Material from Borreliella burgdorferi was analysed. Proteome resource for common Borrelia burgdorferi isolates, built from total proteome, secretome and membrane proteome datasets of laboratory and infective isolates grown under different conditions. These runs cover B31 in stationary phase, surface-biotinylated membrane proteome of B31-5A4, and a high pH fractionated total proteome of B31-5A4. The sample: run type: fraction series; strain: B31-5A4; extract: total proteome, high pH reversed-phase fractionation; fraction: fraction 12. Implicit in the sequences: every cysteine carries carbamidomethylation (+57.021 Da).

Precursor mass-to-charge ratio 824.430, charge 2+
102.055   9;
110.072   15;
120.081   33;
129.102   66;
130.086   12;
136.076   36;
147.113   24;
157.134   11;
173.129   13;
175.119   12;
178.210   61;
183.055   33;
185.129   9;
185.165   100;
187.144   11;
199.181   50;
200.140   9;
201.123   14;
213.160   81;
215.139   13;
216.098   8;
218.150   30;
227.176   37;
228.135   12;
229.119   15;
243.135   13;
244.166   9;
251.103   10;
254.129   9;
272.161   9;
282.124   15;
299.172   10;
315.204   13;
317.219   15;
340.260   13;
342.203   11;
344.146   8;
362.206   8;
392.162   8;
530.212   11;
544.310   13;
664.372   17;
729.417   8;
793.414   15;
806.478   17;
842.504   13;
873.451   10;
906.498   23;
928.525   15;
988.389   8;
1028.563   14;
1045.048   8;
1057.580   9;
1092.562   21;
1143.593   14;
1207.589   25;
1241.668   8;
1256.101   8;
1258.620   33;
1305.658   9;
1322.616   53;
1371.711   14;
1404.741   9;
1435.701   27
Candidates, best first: {"VLIDDGELEM(+15.99)TVVAK": "99%"}
Chemical formula: C71H122N16O26S
Backbone bonds with an ion: 10 of 14
Neutral mass: 1646.845 Da
Order not fixed by the main ion series: V1-L2, G6-E7, M10-V12
Matched peaks:
102.055 imm E
129.102 y1-H2O
130.086 y1-NH3
147.113 y1
185.165 a2
200.140 y2-H2O
201.123 y2-NH3
213.160 b2
218.150 y2
317.219 y3
342.203 internal-LID
344.146 internal-IDD
664.372 y6
729.417 y7-CH4SO
793.414 y7
842.504 y8-CH4SO
906.498 y8
1028.563 y10-CH4SO
1092.562 y10
1143.593 y11-CH4SO
1207.589 y11
1258.620 y12-CH4SO
1322.616 y12
1371.711 y13-CH4SO
1435.701 y13